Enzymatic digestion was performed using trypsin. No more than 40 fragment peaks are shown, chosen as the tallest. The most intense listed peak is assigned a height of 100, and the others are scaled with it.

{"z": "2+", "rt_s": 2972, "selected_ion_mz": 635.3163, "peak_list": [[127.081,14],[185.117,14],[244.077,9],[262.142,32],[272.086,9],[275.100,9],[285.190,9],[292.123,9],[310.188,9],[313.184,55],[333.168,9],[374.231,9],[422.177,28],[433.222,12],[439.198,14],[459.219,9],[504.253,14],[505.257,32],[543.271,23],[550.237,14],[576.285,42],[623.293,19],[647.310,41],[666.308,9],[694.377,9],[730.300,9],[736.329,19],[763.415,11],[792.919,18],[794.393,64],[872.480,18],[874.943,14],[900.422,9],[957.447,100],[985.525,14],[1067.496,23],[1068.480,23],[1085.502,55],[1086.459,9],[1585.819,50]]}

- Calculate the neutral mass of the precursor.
  Result 1268.618 Da; calc: (m/z − 1.00728) × 2.

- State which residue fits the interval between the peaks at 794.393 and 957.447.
  That is a gap of 163.054, so it matches tyrosine (Y) (residue mass 163.063).

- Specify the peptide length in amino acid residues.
  Peptide length = 11 residues.

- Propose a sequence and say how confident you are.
  ALQYFAGWADK
Probability: 99%
Other contenders: none in contention

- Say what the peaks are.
  y2	262.142
a3	285.190
b3	313.184
y3	333.168
int(QYF)	439.198
b4-NH3	459.219
y9++	543.271
y5	576.285
y6	647.310
b6	694.377
y7	794.393
y8	957.447
y9-H2O	1067.496
y9-NH3	1068.480
y9	1085.502

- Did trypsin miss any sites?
  No, none.

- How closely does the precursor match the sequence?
  The calculated m/z equals 635.3168; accordingly, the error equals -0.7 ppm.